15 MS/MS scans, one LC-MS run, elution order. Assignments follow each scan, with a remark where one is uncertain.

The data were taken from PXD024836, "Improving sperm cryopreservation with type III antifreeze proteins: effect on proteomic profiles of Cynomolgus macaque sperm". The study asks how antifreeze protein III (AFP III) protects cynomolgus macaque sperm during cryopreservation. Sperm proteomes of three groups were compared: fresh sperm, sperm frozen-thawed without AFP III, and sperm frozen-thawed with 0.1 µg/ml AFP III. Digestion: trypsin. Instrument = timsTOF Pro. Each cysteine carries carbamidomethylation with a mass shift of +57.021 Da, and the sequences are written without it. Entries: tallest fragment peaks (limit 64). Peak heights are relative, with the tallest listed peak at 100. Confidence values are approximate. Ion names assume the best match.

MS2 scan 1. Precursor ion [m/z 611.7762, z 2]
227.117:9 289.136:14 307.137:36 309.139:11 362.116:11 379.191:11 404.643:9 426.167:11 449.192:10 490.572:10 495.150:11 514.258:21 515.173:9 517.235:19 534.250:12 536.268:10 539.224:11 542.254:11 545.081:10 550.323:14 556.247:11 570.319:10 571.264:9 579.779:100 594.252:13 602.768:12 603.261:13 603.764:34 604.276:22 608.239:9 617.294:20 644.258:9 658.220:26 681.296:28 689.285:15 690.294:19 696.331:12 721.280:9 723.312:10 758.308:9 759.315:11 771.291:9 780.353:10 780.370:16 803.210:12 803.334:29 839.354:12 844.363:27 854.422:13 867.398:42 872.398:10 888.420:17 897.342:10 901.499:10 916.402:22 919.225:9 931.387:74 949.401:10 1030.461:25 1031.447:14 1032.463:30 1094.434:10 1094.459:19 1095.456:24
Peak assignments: y2+ at 307.137, b3+ at 379.191, a4+ at 514.258, y4-NH3+ at 517.235, y8-NH3++ at 539.224, b4+ at 542.254, parent-CH4SO++ at 579.779, parent-H2O++ at 602.768, parent-NH3++ at 603.261, y5+ at 681.296, b5+ at 689.285, b6+ at 803.334, y6+ at 844.363, a7+ at 888.420, b7+ at 916.402, y7+ at 931.387, y8+ at 1094.459, y8+ M+1 at 1095.456
Proposed peptide: KYSYM[+15.9949]NICK
Conf.: secure, 99%
Modified residues: oxidation on M5
Chemical formula: C53H83N13O16S2
Mass error: -11.7 ppm
Matched intensity: 44%
Stretches of unproven order: C8-K9

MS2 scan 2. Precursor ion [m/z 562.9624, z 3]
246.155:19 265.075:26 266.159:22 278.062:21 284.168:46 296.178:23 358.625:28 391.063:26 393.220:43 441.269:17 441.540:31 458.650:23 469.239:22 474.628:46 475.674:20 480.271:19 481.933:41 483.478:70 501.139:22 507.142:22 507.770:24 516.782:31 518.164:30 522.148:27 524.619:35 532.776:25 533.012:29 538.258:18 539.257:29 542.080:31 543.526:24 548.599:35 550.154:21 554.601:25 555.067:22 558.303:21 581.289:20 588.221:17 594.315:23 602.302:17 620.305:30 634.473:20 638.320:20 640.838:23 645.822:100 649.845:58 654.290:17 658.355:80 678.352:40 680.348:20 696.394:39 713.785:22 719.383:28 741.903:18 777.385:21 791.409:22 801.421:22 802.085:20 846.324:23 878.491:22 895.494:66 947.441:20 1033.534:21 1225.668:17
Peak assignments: y2-H2O+ at 266.159, y2+ at 284.168, b5+ at 469.239, y9-H2O++ at 507.770, y9++ at 516.782, b6-H2O+ at 538.258, b12++ at 581.289, b7-NH3+ at 638.320, b13++ at 645.822, y12-NH3++ at 649.845, y12++ at 658.355, y6+ at 696.394, y14-H2O++ at 741.903, y8+ at 895.494
Proposed peptide: DAGKPSVHAQVAELHK
Conf.: probable, 90%
Modified residues: none
Chemical formula: C73H119N23O23
Mass error: -11.6 ppm
Matched intensity: 30%
Stretches of unproven order: D1-K4, S6-V7, A9-Q10, V11-A12, H15-K16

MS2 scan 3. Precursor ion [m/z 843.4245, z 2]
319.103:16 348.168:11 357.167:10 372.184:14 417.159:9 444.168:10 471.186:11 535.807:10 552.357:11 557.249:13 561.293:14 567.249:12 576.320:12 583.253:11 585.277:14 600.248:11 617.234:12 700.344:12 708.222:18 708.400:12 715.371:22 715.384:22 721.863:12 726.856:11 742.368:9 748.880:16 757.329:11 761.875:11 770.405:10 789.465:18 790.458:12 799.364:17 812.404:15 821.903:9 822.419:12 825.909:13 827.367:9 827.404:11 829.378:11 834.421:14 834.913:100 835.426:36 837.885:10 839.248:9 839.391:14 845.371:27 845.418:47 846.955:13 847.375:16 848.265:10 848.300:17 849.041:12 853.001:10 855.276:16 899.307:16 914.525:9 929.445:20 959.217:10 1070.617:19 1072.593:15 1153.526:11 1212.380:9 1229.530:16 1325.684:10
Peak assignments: b4-NH3+ at 471.186, y6+ at 561.293, b14++ at 726.856, b15-NH3++ at 761.875, y15-H2O++ at 770.405, parent-H2O++ at 834.421, parent-NH3++ at 834.913, b8+ at 929.445
Proposed peptide: QEVMEGVRPVAQAGSK
Conf.: uncertain, 60%

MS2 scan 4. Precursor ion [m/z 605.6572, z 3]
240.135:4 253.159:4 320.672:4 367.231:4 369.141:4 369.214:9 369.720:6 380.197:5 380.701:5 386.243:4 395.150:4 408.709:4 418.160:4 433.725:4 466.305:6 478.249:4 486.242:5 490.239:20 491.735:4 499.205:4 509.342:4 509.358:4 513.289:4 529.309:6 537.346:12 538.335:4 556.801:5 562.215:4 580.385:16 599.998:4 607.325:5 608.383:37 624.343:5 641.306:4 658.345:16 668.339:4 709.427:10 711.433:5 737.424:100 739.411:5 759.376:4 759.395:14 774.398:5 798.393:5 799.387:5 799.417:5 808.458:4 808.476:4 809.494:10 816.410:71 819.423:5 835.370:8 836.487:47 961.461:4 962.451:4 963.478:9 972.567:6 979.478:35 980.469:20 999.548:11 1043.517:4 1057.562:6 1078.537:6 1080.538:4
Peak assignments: b2-NH3+ at 253.159, y5-H2O++ at 320.672, b7++ at 369.214, y6++ at 380.197, y7++ at 408.709, b4+ at 466.305, y8++ at 490.239, y4+ at 529.309, b5+ at 537.346, a6+ at 580.385, b6+ at 608.383, y5-NH3+ at 641.306, y5+ at 658.345, a7+ at 709.427, b7+ at 737.424, y6+ at 759.395, y7-H2O+ at 798.393, y7-NH3+ at 799.387, y7+ at 816.410, b8+ at 836.487, y8-H2O+ at 961.461, y8-NH3+ at 962.451, y8+ at 979.478, b9+ at 999.548, y9+ at 1078.537
Proposed peptide: LRPVAAEVYGTEEKPR
Conf.: secure, 99%
Modified residues: none
Chemical formula: C80H131N23O25
Mass error: -10.4 ppm
Matched intensity: 69%
Stretches of unproven order: L1-V4, E13-R16

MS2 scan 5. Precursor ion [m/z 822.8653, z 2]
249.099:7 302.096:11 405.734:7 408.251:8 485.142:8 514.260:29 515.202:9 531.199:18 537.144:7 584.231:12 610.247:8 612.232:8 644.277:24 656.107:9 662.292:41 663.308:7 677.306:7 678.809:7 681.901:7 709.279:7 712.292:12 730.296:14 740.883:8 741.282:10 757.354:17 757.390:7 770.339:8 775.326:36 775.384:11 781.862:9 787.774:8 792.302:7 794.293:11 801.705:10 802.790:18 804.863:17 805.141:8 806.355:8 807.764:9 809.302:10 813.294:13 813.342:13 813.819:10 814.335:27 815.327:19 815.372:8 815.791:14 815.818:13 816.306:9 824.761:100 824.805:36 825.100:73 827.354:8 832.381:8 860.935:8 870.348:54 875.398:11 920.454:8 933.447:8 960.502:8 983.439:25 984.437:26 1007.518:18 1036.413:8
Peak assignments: b6-H2O+ at 531.199, b7-H2O+ at 644.277, b7+ at 662.292, y13-H2O++ at 677.306, y6+ at 712.292, b8-H2O+ at 757.354, y15-H2O++ at 770.339, b8+ at 775.384, y8-CH4SO+ at 806.355, y7+ at 813.342, y8+ at 870.348, b10+ at 933.447, y9+ at 983.439, y9+ M+1 at 984.437
Proposed peptide: SGESSTLLGTTSSDM[+15.9949]R
Conf.: probable, 90%
Modified residues: oxidation on M15
Chemical formula: C63H109N19O30S
Mass error: -9.0 ppm
Matched intensity: 27%
Stretches of unproven order: S1-L7, T11-R16

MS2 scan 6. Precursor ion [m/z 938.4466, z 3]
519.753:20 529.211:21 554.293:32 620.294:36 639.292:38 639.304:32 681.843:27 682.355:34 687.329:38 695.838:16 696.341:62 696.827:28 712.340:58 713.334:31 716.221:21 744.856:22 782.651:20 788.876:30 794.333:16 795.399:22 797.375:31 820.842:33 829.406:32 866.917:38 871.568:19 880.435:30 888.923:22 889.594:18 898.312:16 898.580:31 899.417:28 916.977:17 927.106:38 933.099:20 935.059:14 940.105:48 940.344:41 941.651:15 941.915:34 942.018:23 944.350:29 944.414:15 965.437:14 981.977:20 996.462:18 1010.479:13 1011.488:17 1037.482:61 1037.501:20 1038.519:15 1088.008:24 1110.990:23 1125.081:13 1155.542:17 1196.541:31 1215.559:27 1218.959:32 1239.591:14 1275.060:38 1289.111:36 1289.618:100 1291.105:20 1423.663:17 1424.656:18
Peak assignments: y4+ at 554.293, y11++ at 620.294, b12++ at 639.304, b13-NH3++ at 687.329, b13++ at 695.838, y13++ at 712.340, b16-H2O++ at 829.406, b17-NH3++ at 880.435, b17++ at 888.923, y19++ at 1010.479, y9+ at 1037.501, y23++ at 1215.559, y11+ at 1239.591, y24++ at 1289.111, y24++ M+1 at 1289.618, y13+ at 1423.663, y13+ M+1 at 1424.656
Proposed peptide: VHFTATHPANSNIPSTTPSPDSELHR
Conf.: uncertain, 60%

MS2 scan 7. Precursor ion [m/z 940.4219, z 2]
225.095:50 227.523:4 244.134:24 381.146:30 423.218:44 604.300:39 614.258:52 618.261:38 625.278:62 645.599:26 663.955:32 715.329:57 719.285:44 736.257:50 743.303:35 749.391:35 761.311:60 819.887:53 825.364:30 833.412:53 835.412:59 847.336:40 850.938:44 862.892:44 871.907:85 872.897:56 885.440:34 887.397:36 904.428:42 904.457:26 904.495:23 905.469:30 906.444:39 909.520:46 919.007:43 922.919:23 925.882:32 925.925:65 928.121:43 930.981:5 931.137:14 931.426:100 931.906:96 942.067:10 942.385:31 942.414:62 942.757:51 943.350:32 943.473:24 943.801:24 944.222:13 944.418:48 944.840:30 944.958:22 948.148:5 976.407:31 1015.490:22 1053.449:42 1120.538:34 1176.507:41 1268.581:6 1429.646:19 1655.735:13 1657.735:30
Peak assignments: b2+ at 225.095, y5+ at 604.300, b5+ at 614.258, y12++ at 715.329, b6-H2O+ at 743.303, b6+ at 761.311, y14-NH3++ at 819.887, y7+ at 833.412, y15-H2O++ at 862.892, y15++ at 871.907, y8+ at 904.457, parent-H2O++ at 931.426, parent-NH3++ at 931.906, b8+ at 976.407, y9-NH3+ at 1015.490, y12+ at 1429.646, y14+ at 1655.735
Proposed peptide: HSPEYFSQAQTLCSPK
Conf.: probable, 90%
Modified residues: only the fixed ones
Chemical formula: C82H122N22O27S
Mass error: -14.8 ppm
Matched intensity: 34%
Stretches of unproven order: P3-E4, S7-Q8, Q10-T11, L12-K16

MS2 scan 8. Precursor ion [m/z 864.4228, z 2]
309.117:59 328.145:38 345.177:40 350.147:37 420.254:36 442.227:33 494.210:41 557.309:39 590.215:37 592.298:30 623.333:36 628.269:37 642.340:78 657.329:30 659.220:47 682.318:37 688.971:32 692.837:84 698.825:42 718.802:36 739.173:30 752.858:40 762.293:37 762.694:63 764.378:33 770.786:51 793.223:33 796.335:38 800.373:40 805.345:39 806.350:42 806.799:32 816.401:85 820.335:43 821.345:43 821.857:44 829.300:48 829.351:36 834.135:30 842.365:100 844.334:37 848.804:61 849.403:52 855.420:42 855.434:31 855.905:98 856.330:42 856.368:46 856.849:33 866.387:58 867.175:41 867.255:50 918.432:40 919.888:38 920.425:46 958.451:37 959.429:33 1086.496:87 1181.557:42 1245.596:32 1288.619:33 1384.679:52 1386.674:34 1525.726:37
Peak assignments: b3-NH3+ at 328.145, b3+ at 345.177, b4+ at 442.227, b6+ at 642.340, y6-NH3+ at 682.318, y16++ at 800.373, parent-H2O++ at 855.434, parent-NH3++ at 855.905, y9+ at 958.451, y11+ at 1086.496, b13-H2O+ at 1245.596
Proposed peptide: KTDPSLGATSASFNFGK
Conf.: probable, 90%
Modified residues: none
Chemical formula: C76H118N20O26
Mass error: -12.5 ppm
Matched intensity: 19%
Stretches of unproven order: T2-D3, S5-L6, G7-A8, T9-K17

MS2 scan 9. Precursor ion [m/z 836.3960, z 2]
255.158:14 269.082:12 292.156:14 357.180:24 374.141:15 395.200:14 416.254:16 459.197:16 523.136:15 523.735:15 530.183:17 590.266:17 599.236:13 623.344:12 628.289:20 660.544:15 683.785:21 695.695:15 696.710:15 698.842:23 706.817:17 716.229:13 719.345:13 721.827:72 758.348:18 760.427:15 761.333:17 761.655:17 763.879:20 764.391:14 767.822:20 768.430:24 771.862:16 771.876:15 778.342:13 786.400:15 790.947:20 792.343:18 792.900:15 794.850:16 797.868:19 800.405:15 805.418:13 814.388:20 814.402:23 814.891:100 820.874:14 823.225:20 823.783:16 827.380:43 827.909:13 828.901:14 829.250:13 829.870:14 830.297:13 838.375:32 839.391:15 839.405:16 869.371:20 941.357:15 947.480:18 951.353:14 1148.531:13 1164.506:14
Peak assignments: y3+ at 395.200, b6+ at 628.289, y12++ at 721.827, y6+ at 768.430, b10+ at 1164.506
Proposed peptide: TKPADDEM[+15.9949]LFIYGR
Conf.: probable, 90%
Modified residues: oxidation on M8
Chemical formula: C74H114N18O24S
Mass error: -11.9 ppm
Matched intensity: 12%
Stretches of unproven order: T1-K2, P3-D6, E7-M8, L9-F10, Y12-R14

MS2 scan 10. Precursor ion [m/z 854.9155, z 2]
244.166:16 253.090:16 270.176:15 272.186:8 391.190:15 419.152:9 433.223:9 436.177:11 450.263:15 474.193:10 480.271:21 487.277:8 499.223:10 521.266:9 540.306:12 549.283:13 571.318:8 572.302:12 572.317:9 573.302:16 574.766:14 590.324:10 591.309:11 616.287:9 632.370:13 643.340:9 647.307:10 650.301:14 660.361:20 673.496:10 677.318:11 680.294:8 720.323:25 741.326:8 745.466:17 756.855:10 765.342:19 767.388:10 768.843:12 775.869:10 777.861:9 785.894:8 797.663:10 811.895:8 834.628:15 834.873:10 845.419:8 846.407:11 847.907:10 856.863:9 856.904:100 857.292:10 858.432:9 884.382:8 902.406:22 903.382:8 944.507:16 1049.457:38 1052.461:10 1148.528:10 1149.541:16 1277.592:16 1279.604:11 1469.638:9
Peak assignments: b3+ at 270.176, int YQV at 391.190, y3-NH3+ at 419.152, y3+ at 436.177, int VFHD at 499.223, y9++ at 574.766, a6+ at 632.370, b6-NH3+ at 643.340, y5+ at 650.301, b6+ at 660.361, y11++ at 720.323, y6+ at 765.342, parent-NH3++ at 846.407, y7-H2O+ at 884.382, y7+ at 902.406, y8+ at 1049.457, y9+ at 1148.528
Proposed peptide: GVLYQVFHDTICEK
Conf.: probable, 90%
Modified residues: only the fixed ones
Chemical formula: C77H117N19O23S
Mass error: -7.4 ppm
Matched intensity: 30%
Stretches of unproven order: G1-L3, Y4-Q5, T10-I11, C12-K14

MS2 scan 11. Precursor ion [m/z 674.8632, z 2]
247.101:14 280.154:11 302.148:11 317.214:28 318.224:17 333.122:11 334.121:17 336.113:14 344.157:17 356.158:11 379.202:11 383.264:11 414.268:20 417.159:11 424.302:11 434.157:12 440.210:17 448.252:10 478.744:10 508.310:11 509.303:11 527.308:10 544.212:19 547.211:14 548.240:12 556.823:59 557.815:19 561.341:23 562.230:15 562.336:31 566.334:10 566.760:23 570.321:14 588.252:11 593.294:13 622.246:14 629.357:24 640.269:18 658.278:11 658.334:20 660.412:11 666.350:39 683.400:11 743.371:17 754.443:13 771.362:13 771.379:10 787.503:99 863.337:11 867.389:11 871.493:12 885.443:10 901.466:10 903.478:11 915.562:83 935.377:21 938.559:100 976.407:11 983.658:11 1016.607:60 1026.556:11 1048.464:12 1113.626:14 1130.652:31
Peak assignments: int MAV at 302.148, y3+ at 317.214, b3+ at 333.122, y4+ at 448.252, b5-H2O+ at 544.212, y10-H2O++ at 556.823, y5+ at 561.341, b5+ at 562.230, b6-NH3+ at 658.278, parent-NH3++ at 666.350, b7-NH3+ at 771.379, y7+ at 787.503, b8+ at 901.466, y8+ at 915.562, y9+ at 1016.607, y10-NH3+ at 1113.626, y10+ at 1130.652
Proposed peptide: SMNTQILLMAVK
Conf.: secure, 99%
Modified residues: none
Chemical formula: C58H105N15O17S2
Mass error: -10.1 ppm
Matched intensity: 42%
Stretches of unproven order: S1-M2, A10-K12

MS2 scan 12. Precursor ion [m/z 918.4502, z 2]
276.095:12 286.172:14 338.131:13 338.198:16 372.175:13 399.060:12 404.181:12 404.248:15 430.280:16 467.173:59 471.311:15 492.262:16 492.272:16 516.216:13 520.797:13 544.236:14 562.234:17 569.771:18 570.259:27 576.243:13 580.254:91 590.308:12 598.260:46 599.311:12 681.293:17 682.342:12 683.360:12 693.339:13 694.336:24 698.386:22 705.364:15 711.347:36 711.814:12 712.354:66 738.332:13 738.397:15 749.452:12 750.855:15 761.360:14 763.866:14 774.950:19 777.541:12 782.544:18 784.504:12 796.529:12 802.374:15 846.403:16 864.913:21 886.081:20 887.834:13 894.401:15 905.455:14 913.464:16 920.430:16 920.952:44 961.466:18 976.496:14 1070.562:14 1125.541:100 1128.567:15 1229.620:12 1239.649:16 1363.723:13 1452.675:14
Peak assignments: b3-H2O+ at 338.131, b4-H2O+ at 467.173, b5-H2O+ at 580.254, b5+ at 598.260, y5+ at 599.311, b6-H2O+ at 693.339, b6+ at 711.347, y9+ at 913.464, y11+ at 1125.541
Proposed peptide: EPEELLPDSGAVFTFGK
Conf.: probable, 90%
Modified residues: none
Chemical formula: C84H126N18O28
Mass error: -7.1 ppm
Matched intensity: 30%
Stretches of unproven order: E1-L5, P7-D8, S9-V12, F13-K17

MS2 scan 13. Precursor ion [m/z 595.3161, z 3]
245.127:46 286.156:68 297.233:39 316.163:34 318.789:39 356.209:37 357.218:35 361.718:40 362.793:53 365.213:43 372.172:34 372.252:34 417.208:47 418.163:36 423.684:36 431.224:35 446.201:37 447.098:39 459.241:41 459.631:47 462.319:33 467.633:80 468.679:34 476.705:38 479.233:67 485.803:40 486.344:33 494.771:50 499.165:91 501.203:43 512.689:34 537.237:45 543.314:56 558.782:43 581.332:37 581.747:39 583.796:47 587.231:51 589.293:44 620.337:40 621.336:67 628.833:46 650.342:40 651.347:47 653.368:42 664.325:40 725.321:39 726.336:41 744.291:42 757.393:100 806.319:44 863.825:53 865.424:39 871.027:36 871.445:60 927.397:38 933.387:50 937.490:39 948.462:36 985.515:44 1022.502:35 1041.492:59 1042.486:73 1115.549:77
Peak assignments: b3+ at 372.172, y5+ at 620.337, y11++ at 650.342, y6+ at 757.393, y9+ at 1115.549
Proposed peptide: EIEILAMLNHCSIIK
Conf.: probable, 90%
Modified residues: only the fixed ones
Chemical formula: C78H134N20O23S2
Mass error: -6.0 ppm
Matched intensity: 10%
Stretches of unproven order: E1-E3, L5-A6, M7-N9, C11-K15

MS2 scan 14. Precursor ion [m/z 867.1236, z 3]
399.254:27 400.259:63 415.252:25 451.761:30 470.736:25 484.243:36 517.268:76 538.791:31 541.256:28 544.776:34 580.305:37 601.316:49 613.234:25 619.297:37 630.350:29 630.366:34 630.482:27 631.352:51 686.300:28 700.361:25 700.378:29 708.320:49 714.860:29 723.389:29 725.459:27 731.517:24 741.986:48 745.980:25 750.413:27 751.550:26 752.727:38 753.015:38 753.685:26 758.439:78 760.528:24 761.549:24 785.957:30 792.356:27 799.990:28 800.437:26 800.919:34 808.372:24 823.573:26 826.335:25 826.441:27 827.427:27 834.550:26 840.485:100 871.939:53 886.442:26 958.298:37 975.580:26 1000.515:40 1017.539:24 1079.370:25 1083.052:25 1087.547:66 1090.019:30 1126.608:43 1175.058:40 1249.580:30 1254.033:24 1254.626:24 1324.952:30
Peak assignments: b4+ at 399.254, int LQQN at 484.243, y4+ at 517.268, y5+ at 630.350, b7+ at 758.439, y14++ at 827.427, y7+ at 840.485, y8+ at 1000.515, y9+ at 1087.547
Proposed peptide: LTLAPVYTSPQLDLSCPLLQQNK
Conf.: probable, 90%
Modified residues: only the fixed ones
Chemical formula: C116H191N29O36S
Mass error: -9.1 ppm
Matched intensity: 22%
Stretches of unproven order: L1-A4, P5-Y7, T8-S9, P10-L14, P17-L18, Q20-K23

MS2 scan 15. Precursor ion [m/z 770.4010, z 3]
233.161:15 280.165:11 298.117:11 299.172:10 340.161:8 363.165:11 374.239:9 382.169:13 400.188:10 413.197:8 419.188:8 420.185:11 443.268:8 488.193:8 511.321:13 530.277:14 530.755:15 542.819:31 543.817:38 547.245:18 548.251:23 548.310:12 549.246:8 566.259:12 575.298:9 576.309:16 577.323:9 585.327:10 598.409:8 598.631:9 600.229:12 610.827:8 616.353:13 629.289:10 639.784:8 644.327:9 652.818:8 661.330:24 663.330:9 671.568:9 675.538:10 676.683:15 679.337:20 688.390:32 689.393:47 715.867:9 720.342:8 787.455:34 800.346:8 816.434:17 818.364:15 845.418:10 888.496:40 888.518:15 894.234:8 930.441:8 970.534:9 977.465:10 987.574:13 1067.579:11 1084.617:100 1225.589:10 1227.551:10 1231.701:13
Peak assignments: a2+ at 233.161, int NTF at 363.165, b3+ at 374.239, b4-H2O+ at 443.268, y10++ at 542.819, int PSNTF at 547.245, b5+ at 548.310, y11++ at 616.353, b6-H2O+ at 661.330, b6+ at 679.337, y6+ at 688.390, y7+ at 787.455, b8-H2O+ at 845.418, y8+ at 888.518, y9-NH3+ at 970.534, b9+ at 977.465, y9+ at 987.574, y10-NH3+ at 1067.579, y10+ at 1084.617, b11+ at 1225.589, y11+ at 1231.701
Proposed peptide: LFLSSMPSNTFPVTVLQNSVK
Conf.: secure, 99%
Modified residues: none
Chemical formula: C105H169N25O31S
Mass error: -14.1 ppm
Matched intensity: 43%
Stretches of unproven order: L1-L3, P7-N9, L16-K21